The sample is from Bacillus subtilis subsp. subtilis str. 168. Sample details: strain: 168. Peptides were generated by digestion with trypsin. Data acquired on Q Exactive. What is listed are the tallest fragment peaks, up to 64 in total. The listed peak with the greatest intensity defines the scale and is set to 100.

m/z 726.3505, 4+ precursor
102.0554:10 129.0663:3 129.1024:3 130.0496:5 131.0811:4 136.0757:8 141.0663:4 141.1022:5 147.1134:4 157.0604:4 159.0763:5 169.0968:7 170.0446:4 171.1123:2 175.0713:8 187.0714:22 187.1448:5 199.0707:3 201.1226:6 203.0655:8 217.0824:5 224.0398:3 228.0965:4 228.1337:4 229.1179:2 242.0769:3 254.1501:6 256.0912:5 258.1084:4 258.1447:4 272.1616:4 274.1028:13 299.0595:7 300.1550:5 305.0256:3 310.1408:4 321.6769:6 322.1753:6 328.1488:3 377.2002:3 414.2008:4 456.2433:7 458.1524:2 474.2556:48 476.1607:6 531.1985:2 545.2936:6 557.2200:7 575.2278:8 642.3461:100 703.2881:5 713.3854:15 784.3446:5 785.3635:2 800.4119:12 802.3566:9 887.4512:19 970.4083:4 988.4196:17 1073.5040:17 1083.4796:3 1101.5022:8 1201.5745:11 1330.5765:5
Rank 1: DSGDTVQVGEIIGTISEGAGESSAPAPTEK
Estimated confidence: 0.99
PTMs: none
Theoretical neutral mass: 2901.3727 Da
Intensity explained: 89%
Protein's organism: Bacillus subtilis
Measured neutral mass: 2901.373 Da
Residues the ladder does not order: D1-S2, G3-T5, G9-E10, I12-E17, G18-A19, G20-E21, T28-E29
Fragment annotation: 102.0554 E immonium; 129.0663 internal GA; 129.1024 y1-H2O; 131.0811 internal GT-CO; 141.0663 internal GT-H2O; 141.1022 internal AP-CO; 147.1134 y1; 159.0763 internal GT; 169.0968 internal AP; 171.1123 internal IG; 175.0713 a2; 187.0714 internal GE; 199.0707 internal DT-H2O; 201.1226 internal TV; 203.0655 b2; 217.0824 internal DT; 228.1337 internal VQ; 229.1179 y4-NH3^2+; 242.0769 b3-H2O; 254.1501 internal IGT-H2O; 256.0912 internal GDT-H2O; 258.1084 internal EGA; 258.1447 y2-H2O; 272.1616 internal IGT; 274.1028 internal GDT; 300.1550 internal GEI; 310.1408 internal PTE-H2O; 321.6769 y6^2+; 328.1488 internal PTE; 377.2002 y3; 414.2008 internal QVGE; 456.2433 y4-H2O; 458.1524 b5-H2O; 474.2556 y4; 476.1607 b5; 545.2936 y5; 557.2200 b6-H2O; 575.2278 b6; 642.3461 y6; 703.2881 b7; 713.3854 y7; 784.3446 b8-H2O; 800.4119 y8; 802.3566 b8; 887.4512 y9; 970.4083 b10-H2O; 988.4196 b10; 1073.5040 y11; 1083.4796 b11-H2O; 1101.5022 b11; 1201.5745 y13